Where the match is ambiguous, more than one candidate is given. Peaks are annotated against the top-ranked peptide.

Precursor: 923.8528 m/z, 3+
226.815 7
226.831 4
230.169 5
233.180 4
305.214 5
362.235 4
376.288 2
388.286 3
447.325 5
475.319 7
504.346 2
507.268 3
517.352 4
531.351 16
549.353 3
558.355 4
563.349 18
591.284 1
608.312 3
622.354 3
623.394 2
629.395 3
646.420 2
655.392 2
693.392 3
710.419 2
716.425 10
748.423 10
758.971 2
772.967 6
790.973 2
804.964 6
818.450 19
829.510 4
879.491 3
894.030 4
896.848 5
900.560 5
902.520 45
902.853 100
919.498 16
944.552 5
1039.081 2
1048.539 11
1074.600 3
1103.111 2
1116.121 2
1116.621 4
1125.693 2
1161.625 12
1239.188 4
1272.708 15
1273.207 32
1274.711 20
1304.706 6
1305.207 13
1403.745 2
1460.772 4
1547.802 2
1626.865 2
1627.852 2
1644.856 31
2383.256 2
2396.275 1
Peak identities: y4 (507.268), y5 (608.312), y7 (818.450), y8 (919.498), y9 (1048.539), y10 (1161.625), y11 (1274.711), y12 (1403.745), y13 (1460.772), y14 (1547.802), y15 (1644.856), y16 2+ (1039.081), y17 2+ (1074.600), b1 (362.235), b2 (475.319), b3 (622.354), b4 (693.392), b5 (1125.693), b5 2+ (563.349), b7 2+ (655.392), b9 2+ (748.423), b10 2+ (804.964), y5-NH3 (591.284), b3-CH4SO (558.355), b4-CH4SO (629.395), a2 (447.325), precursor-CH4SO 3+ (902.520), cleaved tag (305.214), precursor-CH4SO 3+ isotope (902.853)
Candidate peptides:
  [+304.2071]-GLM[+15.9949]AK[+304.2071]PSGEIIETPITANFR (confident)
Elemental formula: C111[13C]14H207N27[15N]4O36S
Theoretical neutral mass: 2768.5392 Da
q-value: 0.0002
Protein match: DNA-directed RNA polymerase subunit beta' (rpoC, Q6MJ10)
Protein positions: 731-750
Organism: Bdellovibrio bacteriovorus
Measured neutral mass: 2768.537 Da
Order not fixed by the main ion series: P14-I15, A17-R20

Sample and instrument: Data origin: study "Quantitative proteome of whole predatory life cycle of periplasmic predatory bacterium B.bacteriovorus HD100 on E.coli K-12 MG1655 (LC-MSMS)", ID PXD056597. organism=Bdellovibrio bacteriovorus HD100. The sample: strain: HD100 and K-12 MG1655; material: cell pellet; genotype: wild type; medium: Ca/HEPES buffer. The proteins underwent trypsin digestion. Source instrument: Orbitrap Fusion Lumos.